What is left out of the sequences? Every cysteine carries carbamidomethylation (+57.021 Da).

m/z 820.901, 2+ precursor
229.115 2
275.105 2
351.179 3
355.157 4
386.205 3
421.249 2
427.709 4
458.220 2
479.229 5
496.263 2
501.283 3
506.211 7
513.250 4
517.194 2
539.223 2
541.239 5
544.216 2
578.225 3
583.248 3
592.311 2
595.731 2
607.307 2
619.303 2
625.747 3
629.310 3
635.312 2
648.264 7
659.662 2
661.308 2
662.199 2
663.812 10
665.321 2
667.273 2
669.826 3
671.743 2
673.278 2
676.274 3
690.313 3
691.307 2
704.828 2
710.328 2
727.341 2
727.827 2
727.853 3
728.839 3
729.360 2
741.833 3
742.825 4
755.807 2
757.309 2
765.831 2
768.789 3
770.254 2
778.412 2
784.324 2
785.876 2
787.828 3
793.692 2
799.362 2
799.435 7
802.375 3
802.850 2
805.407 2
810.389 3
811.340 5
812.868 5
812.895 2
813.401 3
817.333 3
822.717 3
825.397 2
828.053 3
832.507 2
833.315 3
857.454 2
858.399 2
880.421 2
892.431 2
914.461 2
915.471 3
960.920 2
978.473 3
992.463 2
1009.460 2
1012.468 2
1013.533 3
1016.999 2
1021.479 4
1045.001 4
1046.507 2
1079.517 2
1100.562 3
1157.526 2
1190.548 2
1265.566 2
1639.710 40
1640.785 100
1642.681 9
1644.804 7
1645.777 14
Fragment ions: 355.157 (b4), 501.283 (y5), 541.239 (b5), 635.312 (y12-NH3++), 727.341 (b7), 727.853 (y14-H2O++), 799.435 (y8), 914.461 (y9), 1012.468 (b10), 1013.533 (y10), 1100.562 (y11), 1640.785 (p)
Peptide call: APADWSVN[+0.9840]GIQPAGTR [weak, 45%]

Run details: Material from Akkermansia muciniphila ATCC BAA-835 was analysed. Sample details: strain: ATCC BAA-835; treatment: monoculture; medium: BHI base medium; material: cell pellet; time: 24 h. The enzyme used for digestion was trypsin. Data acquired on timsTOF Pro.